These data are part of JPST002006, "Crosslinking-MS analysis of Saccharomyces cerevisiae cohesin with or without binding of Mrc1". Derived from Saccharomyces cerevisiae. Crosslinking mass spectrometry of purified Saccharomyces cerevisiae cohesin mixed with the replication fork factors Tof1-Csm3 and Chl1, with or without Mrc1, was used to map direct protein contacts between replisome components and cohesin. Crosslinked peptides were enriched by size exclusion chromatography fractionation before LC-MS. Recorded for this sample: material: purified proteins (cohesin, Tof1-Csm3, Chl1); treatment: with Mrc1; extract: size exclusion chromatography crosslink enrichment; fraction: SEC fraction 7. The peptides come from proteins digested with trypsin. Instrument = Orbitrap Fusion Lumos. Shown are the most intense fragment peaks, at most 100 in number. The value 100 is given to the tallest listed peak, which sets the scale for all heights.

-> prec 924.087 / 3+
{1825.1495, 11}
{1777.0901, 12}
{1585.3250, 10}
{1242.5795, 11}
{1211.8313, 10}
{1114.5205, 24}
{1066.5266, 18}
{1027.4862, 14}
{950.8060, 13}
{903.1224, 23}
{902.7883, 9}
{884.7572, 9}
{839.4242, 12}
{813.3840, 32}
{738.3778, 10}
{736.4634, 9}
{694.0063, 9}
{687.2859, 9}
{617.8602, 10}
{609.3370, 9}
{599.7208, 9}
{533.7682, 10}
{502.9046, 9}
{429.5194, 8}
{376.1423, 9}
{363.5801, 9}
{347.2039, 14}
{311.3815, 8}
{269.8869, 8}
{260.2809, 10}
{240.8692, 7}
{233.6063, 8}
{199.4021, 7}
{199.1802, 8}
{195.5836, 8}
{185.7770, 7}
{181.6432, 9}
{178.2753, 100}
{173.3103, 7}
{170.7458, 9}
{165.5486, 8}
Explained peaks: 347.20: y3+ +ATR; 609.34: y5+ +YV; 738.38: y6+ +E; 839.42: y7+ +T; 1027.49: y9+ +GM; 1114.52: y10+ +S; 1242.58: y11+ +Q; 813.38: y15++; 199.18: a2+
Proposed sequence: IIDESAADNSEPTGQQSGMTEYVATR (0.90)
Mods: none; Explained intensity: 25%; Protein match: Mitogen-activated protein kinase FUS3 (FUS3, P16892); Location: 161-186; Species: Saccharomyces cerevisiae; Neutral mass: 2769.239 Da; Order not fixed by the main ion series: I1-E11, P12-Q15, G18-M19, Y22-V23, A24-R26